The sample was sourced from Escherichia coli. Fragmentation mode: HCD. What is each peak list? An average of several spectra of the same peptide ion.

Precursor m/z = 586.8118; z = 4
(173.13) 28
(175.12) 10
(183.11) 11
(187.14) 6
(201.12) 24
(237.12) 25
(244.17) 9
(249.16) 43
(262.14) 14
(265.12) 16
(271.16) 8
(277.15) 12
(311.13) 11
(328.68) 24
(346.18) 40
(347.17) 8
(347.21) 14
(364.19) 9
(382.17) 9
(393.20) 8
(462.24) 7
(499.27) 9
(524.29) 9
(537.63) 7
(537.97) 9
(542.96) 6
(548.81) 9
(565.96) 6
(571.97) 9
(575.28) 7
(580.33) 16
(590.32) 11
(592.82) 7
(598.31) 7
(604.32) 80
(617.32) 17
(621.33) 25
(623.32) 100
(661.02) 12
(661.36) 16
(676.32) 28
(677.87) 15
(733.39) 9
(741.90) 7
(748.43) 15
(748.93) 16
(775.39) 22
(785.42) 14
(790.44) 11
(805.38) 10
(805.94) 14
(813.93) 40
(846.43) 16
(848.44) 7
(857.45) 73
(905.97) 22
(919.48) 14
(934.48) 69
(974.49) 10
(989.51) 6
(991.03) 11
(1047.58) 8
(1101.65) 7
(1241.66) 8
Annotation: 173.13 -> a_2 | 175.12 -> y_1 | 183.11 -> b_2-H2O | 201.12 -> b_2 | 237.12 -> int. TY-CO | 249.16 -> int. YL-CO | 265.12 -> int. TY | 277.15 -> int. YL | 346.18 -> b_3-H2O | 347.21 -> y_3 | 364.19 -> b_3 | 524.29 -> y_9++ | 542.96 -> y_15+++ | 571.97 -> y_16+++ | 590.32 -> y_5 | 592.82 -> y_10++ | 604.32 -> y_17+++ | 621.33 -> y_11++ | 623.32 -> y_18+++ | 661.02 -> y_19+++ | 661.36 -> y_19+++ isotope | 677.87 -> y_12++ | 733.39 -> y_13-NH3++ | 741.90 -> y_13++ | 775.39 -> b_8 | 785.42 -> y_14++ | 790.44 -> y_7 | 813.93 -> y_15++ | 848.44 -> y_16-H2O++ | 857.45 -> y_16++ | 905.97 -> y_17++ | 919.48 -> y_8 | 934.48 -> y_18++ | 991.03 -> y_19++ | 1047.58 -> y_9 | 1241.66 -> y_11
Candidate peptides:
1. VTYLGPSGSQIGHKESIKDTAR | 0.99
Modifications: none; Monoisotopic mass: 2343.2183 Da; Matched intensity: 73%; Cleavages seen: 17 of 21; Order taken from the database: V1-T2, S16-I17, K18-D19, T20-A21